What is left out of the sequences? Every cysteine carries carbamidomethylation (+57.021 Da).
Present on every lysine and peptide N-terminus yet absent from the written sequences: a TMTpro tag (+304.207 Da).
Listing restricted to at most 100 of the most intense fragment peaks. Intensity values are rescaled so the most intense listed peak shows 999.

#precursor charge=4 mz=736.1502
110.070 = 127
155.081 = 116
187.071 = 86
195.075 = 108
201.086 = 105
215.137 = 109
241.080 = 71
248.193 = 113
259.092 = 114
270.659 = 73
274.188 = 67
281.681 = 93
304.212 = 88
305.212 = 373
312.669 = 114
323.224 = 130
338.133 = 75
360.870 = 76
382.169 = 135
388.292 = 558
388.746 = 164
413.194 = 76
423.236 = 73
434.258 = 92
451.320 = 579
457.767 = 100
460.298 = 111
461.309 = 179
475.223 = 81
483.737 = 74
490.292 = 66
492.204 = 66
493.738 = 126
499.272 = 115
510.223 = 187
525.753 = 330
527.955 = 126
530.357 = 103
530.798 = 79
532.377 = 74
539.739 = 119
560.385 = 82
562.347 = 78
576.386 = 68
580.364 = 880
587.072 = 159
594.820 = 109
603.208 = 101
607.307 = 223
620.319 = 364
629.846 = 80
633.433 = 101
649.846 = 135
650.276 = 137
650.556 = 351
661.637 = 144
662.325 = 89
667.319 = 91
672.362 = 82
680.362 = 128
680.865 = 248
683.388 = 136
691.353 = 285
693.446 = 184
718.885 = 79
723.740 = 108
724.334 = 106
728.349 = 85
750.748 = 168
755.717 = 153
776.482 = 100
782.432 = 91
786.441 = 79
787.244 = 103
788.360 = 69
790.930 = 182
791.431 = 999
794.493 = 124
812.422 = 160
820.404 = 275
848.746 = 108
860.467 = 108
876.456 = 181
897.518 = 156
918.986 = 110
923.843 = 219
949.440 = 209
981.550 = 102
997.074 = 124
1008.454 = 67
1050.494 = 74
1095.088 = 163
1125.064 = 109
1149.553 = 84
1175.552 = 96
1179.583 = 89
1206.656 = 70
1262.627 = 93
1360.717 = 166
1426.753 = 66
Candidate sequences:
1. EDAAEETVKPGPEEGTLEK (99%)
Modifications: only the fixed ones | Chemical formula: C109[13C]21H212N24[15N]6O45 | Monoisotopic mass: 2940.5749 Da | Error: -1.1 ppm | Bonds covered: 13 of 18 | Source protein: Microtubule-associated protein 1A (MAP1A, P78559) | Location: 1042-1060 | Species: Homo sapiens
Peak assignments: [(791.431, "b9²⁺"), (580.364, "y2"), (451.320, "y1"), (305.212, "tag ion"), (620.319, "b3"), (691.353, "b4"), (820.404, "b5"), (680.865, "y10²⁺"), (949.440, "b6"), (693.446, "y3"), (1360.717, "y10"), (388.746, "y4-H2O²⁺"), (794.493, "y4"), (997.074, "y13²⁺"), (594.820, "y8-H2O²⁺"), (1125.064, "b16²⁺"), (776.482, "y4-H2O"), (281.681, "y2-H2O²⁺"), (434.258, "b1"), (782.432, "b9-H2O²⁺"), (1149.553, "b8"), (672.362, "y10-NH3²⁺"), (562.347, "y2-H2O"), (1050.494, "b7"), (1206.656, "y8")]

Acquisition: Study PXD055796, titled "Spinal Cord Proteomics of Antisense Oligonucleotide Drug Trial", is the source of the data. Sample from Homo sapiens. Experimental condition: run type: fraction series; material: spinal cord tissue; extract: high-pH reversed-phase peptide fraction; fraction: 43. Proteins were cut into peptides with trypsin. MS2 spectra: HCD, acquired on Orbitrap Astral.